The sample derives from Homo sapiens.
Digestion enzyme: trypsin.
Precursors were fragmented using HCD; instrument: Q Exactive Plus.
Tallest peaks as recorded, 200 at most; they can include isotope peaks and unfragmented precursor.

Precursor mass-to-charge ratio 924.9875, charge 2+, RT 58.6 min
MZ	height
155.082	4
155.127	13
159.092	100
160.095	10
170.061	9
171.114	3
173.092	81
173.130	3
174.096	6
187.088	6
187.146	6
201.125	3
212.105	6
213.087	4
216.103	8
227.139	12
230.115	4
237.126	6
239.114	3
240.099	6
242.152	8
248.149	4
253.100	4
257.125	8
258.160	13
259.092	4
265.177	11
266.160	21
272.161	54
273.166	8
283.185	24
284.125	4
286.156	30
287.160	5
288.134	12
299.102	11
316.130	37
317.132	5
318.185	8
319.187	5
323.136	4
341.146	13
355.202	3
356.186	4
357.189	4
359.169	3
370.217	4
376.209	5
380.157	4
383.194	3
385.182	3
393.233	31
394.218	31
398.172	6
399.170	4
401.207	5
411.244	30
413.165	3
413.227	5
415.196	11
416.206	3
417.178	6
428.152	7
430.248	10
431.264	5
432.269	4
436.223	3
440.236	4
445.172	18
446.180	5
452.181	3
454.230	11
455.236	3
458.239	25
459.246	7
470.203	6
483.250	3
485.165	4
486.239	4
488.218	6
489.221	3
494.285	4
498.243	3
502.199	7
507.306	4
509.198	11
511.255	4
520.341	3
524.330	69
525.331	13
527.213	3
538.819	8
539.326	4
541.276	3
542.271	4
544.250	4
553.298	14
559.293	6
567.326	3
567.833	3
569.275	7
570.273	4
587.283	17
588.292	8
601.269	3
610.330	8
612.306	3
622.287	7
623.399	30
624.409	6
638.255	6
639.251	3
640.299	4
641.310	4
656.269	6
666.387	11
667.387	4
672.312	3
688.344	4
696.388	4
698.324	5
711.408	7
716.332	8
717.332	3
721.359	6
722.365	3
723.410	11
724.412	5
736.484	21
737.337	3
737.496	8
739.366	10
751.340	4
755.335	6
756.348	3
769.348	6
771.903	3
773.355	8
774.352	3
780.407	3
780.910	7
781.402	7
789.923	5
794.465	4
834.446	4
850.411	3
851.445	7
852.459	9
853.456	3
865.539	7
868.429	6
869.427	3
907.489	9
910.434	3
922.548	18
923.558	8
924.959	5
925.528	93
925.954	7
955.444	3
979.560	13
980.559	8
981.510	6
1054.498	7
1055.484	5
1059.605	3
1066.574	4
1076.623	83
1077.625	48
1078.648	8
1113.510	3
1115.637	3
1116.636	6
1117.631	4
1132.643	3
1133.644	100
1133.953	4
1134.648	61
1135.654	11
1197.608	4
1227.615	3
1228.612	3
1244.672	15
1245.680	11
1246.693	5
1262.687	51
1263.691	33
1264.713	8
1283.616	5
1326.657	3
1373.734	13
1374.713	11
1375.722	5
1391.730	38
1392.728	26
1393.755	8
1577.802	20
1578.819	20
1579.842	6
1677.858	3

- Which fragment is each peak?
  155.127 is y1 | 283.185 is y2 | 411.244 is y3 | 524.330 is y4 | 623.399 is y5 | 736.484 is y6 | 922.548 is y8 | 979.560 is y9 | 1076.623 is y10 | 538.819 is y10^2 | 1133.644 is y11 | 567.326 is y11^2 | 1262.687 is y12 | 1391.730 is y13 | 1577.802 is y14 | 173.092 is b2 | 272.161 is b3 | 458.239 is b4 | 587.283 is b5 | 716.332 is b6 | 773.355 is b7 | 265.177 is y2-H2O | 266.160 is y2-NH3 | 393.233 is y3-H2O | 394.218 is y3-NH3 | 507.306 is y4-NH3 | 1059.605 is y10-NH3 | 1115.637 is y11-H2O | 1244.672 is y12-H2O | 1374.713 is y13-NH3 | 780.407 is y14-H2O^2 | 155.082 is b2-H2O | 569.275 is b5-H2O | 698.324 is b6-H2O | 755.335 is b7-H2O | 430.248 is a4 | 559.293 is a5 | 171.114 is AV internal | 212.105 is GPG internal | 242.152 is IQ internal | 257.125 is QQ internal | 258.160 is VW-CO internal | 259.092 is EE internal | 284.125 is EGP internal | 286.156 is VW internal | 288.134 is WE-CO internal | 316.130 is WE internal | 341.146 is EGPG internal | 413.165 is EEGP internal | 415.196 is VWE internal | 445.172 is WEE internal | 454.230 is PGGEL internal | 486.239 is AVWE internal | 553.298 is PGGELV internal | 159.092 is immonium W | 160.095 is immonium W M+1 | 174.096 is b2 M+1 | 273.166 is b3 M+1 | 287.160 is VW internal M+1 | 317.132 is WE internal M+1 | 446.180 is WEE internal M+1 | 455.236 is PGGEL internal M+1 | 459.246 is b4 M+1 | 525.331 is y4 M+1 | 567.833 is y11^2 M+1 | 570.273 is b5-H2O M+1 | 588.292 is b5 M+1 | 717.332 is b6 M+1 | 774.352 is b7 M+1 | 923.558 is y8 M+1 | 980.559 is y9 M+1 | 1077.625 is y10 M+1 | 1134.648 is y11 M+1 | 1135.654 is y11 M+2 | 1245.680 is y12-H2O M+1 | 1246.693 is y12-H2O M+2 | 1263.691 is y12 M+1 | 1375.722 is y13-NH3 M+1 | 1392.728 is y13 M+1 | 1578.819 is y14 M+1

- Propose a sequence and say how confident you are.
  TAVWEEGPGGELVIQQK[+8.0142]
P(correct): 0.99

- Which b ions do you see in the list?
  b2, b3, b4, b5, b6 and b7.